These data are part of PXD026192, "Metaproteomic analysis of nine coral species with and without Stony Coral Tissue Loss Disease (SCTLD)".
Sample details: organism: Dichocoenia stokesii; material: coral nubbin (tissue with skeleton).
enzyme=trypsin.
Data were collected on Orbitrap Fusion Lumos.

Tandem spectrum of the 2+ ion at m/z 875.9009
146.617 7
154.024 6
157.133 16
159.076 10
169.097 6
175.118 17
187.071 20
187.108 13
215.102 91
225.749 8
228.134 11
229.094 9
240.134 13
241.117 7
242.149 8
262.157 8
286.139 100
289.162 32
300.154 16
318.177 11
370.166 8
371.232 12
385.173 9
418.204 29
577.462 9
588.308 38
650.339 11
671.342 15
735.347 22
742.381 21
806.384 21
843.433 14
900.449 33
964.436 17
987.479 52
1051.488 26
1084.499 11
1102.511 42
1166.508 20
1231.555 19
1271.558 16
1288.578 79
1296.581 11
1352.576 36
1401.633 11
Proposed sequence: VDALGEDSGTAM(+15.99)GVE(+14.02)NR
Posterior probability: 50%
Competing matches: none of these 50%
Measured neutral mass: 1749.787 Da
Matched peaks:
* 159.076 = internal GT
* 175.118 = y1
* 187.071 = internal DA
* 187.108 = a2
* 215.102 = b2
* 242.149 = internal ALG
* 286.139 = b3
* 289.162 = y2
* 300.154 = internal DAL
* 588.308 = y5
* 671.342 = y6-CH4SO
* 735.347 = y6
* 742.381 = y7-CH4SO
* 806.384 = y7
* 843.433 = y8-CH4SO
* 900.449 = y9-CH4SO
* 964.436 = y9
* 987.479 = y10-CH4SO
* 1051.488 = y10
* 1102.511 = y11-CH4SO
* 1166.508 = y11
* 1231.555 = y12-CH4SO
* 1288.578 = y13-CH4SO
* 1352.576 = y13